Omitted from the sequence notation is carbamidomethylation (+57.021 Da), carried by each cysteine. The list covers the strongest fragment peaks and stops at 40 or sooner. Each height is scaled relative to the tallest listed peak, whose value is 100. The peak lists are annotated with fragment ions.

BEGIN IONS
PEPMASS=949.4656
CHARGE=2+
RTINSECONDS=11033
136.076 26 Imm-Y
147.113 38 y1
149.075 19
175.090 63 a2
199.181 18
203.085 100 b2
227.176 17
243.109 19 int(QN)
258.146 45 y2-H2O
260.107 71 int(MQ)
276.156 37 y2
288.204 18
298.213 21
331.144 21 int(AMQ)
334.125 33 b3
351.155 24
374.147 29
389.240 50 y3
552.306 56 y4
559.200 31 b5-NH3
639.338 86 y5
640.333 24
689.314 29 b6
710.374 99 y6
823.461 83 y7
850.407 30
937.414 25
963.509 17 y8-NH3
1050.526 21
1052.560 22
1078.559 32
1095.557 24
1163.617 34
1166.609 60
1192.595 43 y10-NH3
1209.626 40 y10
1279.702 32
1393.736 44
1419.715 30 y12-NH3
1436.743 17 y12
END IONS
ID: MAMQNLNDR(cit)LASYLEK
Confidence: confident, 99%
Modified residues: citrullination on R9; Share of listed intensity explained: 68%; Cleavages seen: 11 of 15; From protein: Keratin, type I cytoskeletal 20 (KRT20, P35900); Order not shown by the fragments: M1-A2, N5-L6, N7-R9

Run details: Organism of origin: Homo sapiens. Sample conditions: material: colon mucosa biopsy; clinical group: rheumatoid arthritis, gastrointestinal healthy; method: label-free LC-MS/MS, Q Exactive Plus, positive DDA. For digestion, trypsin was used. Fragmented using HCD.